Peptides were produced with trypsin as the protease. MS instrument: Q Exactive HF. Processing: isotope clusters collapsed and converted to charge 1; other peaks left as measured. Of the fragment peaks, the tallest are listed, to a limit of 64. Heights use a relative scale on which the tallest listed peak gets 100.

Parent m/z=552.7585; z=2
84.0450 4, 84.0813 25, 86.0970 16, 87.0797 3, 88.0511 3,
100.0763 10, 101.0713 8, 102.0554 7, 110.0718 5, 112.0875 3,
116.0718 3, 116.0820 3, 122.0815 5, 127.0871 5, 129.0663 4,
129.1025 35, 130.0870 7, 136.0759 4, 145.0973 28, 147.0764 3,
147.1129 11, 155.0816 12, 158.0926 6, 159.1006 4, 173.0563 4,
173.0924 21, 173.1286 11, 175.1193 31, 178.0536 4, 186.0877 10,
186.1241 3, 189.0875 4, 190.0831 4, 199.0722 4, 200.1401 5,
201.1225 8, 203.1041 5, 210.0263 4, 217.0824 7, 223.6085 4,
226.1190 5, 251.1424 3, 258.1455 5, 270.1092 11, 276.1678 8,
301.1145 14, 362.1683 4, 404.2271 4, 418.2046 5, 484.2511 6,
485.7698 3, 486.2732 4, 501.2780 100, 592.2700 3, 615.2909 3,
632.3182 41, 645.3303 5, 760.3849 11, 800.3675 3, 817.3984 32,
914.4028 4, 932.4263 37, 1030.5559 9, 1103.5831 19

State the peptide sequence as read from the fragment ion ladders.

In neutral form, the 2+ precursor at m/z 552.7585 has a mass of 1103.502 Da.

y ions read from the C-terminal end; the starting point is water plus a proton (19.018):
y1 175.1193: +156.1015 = R
y2 276.1678: +101.0485 = T
y3 404.2271: +128.0593 = Q
y4 501.2780: +97.0509 = P
y5 632.3182: +131.0402 = M
y6 760.3849: +128.0667 = Q
y7 817.3984: +57.0135 = G
y8 932.4263: +115.0279 = D
MH+ - last y ion: 172.08 = a mass that would fit A + T

Combined: <172.08>DGQMPQTR. These steps give only the mass of each gap.

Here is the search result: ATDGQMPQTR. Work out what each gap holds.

The gap of 172.08 is AT, calculated 172.085.
Peptide mass: 1103.503 Da (calculated).

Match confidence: secure
Interpreted peaks:
175.1193  y1
276.1678  y2
404.2271  y3
501.2780  y4
632.3182  y5
760.3849  y6
817.3984  y7
932.4263  y8
173.0924  b2
158.0926  y1-17
484.2511  y4-17
615.2909  y5-17
800.3675  y7-17
155.0816  b2-18
270.1092  b3-18
145.0973  a2
173.0563  internal DG
186.0877  internal GQ
189.0875  internal TD-28
199.0722  internal TD-18
217.0824  internal TD
226.1190  internal PQ
301.1145  internal DGQ
84.0450  imm(Q-17)
101.0713  imm(Q)
112.0875  imm(R-17)